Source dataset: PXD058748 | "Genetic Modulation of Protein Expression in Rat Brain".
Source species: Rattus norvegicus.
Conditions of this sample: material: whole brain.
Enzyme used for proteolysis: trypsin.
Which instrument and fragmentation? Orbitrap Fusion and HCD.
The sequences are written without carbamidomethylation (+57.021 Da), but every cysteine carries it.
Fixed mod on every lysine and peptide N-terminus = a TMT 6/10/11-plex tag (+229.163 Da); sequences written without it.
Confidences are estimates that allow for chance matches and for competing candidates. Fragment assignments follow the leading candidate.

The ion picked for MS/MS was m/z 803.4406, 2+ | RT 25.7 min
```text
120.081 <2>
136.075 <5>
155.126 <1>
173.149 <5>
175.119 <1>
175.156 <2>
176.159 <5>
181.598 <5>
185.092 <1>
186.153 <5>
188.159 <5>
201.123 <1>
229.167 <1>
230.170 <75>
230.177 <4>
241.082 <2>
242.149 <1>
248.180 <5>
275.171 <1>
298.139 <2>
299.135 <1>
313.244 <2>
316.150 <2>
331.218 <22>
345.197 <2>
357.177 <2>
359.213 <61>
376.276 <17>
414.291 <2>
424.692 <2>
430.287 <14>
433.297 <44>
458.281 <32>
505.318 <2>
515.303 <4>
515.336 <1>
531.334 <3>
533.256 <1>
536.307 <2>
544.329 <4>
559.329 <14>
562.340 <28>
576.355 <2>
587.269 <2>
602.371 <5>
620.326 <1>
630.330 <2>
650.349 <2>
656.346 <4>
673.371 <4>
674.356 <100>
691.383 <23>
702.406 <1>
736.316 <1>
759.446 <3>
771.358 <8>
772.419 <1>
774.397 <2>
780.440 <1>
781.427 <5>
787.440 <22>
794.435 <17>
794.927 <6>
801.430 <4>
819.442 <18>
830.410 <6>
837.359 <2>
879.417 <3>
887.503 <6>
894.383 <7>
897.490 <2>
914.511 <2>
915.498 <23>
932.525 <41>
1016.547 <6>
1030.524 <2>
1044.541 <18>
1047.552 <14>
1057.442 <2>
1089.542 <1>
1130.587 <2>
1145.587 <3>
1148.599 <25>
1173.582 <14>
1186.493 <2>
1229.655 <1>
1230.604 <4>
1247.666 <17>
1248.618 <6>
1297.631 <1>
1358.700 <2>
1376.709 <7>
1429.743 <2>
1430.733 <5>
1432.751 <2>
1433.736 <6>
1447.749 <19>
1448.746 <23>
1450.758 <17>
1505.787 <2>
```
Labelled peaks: y1 +K (376.276), y2 +G (433.297), y3 +E (562.340), y4 +E (691.383), y5 +Q (819.442), y6 +L (932.525), y7 +D (1047.552), y8 +T (1148.599), y9 +V (1247.666), b1 +E (359.213), b2 +V (458.281), b3 +T (559.329), b4 +D (674.356), b5 +L (787.440), b6 +Q (915.498), b7 +E (1044.541), b8 +E (1173.582), b9 +G (1230.604), y3-H2O (544.329), y4-H2O (673.371), y5-H2O (801.430), y6-H2O (914.511), y7-NH3 (1030.524), y8-H2O (1130.587), y9-H2O (1229.655), b4-H2O (656.346), b6-H2O (897.490), a1 (331.218), a2 (430.287), a3 (531.334), a5 (759.446), a6 (887.503), a7 (1016.547), a8 (1145.587), p-H2O(2+) (794.435), p-NH3(2+) (794.927), internal VT (201.123), internal LQ (242.149), internal VTD-H2O (298.139), internal VTD (316.150), internal DLQ (357.177), intact tag (230.170)
Matches: {"EVTDLQEEGK": "99%"}
Mods: only the fixed ones
Mass error: +0.2 ppm
Backbone bonds with an ion: 9 of 9
From protein: Parvin, beta (Predicted) (Parvb_predicted, A6HTB6)
Location: 38-47
Precursor neutral mass: 1604.867 Da